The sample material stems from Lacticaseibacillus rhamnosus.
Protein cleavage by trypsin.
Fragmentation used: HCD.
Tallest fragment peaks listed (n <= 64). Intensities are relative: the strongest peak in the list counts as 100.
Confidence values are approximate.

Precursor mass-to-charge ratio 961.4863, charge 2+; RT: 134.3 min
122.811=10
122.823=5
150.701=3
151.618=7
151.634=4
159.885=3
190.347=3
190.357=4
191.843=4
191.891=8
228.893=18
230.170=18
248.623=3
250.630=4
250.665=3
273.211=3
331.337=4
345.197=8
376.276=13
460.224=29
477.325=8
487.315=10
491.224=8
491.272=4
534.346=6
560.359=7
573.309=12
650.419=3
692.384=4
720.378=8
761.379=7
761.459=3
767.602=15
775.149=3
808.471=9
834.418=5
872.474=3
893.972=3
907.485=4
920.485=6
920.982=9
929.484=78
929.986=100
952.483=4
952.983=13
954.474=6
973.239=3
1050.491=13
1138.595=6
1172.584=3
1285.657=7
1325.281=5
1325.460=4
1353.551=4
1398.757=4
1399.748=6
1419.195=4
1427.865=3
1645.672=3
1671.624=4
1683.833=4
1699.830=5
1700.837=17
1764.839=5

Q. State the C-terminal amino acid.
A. K = lysine.

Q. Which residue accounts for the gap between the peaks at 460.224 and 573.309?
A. The peaks are 113.085 apart, matching leucine or isoleucine (L/I) with residue mass 113.084.

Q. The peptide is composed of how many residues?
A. 12 residues in total.

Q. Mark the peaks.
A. y1 at 376.276, y2 at 477.325, y5 at 872.474, b1 at 345.197, b2 at 460.224, b3 at 573.309, b4 at 720.378, b5 at 834.418, b7 at 1050.491, y3-CH4SO at 560.359, y5-CH4SO at 808.471, y8-CH4SO at 1138.595, y9-CH4SO at 1285.657, a4 at 692.384, precursor-CH4SO^2+ at 929.484, precursor-H2O^2+ at 952.483, tag ion at 230.170, precursor-CH4SO^2+ iso1 at 929.986

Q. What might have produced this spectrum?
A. (+229.16)-DDLFNTDFTM(+15.99)TK(+229.16) (99%)

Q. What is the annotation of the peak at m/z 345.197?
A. The peak at m/z 345.197 belongs to b1, i.e. the first residue (D), charge 1+.

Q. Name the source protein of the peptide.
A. Aminopeptidase (CYJ91_13175, A0AAP8IZ23), residues 340 to 351 (not unique: other genes encoding it, 2).

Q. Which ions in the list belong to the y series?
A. y1, y2 and y5.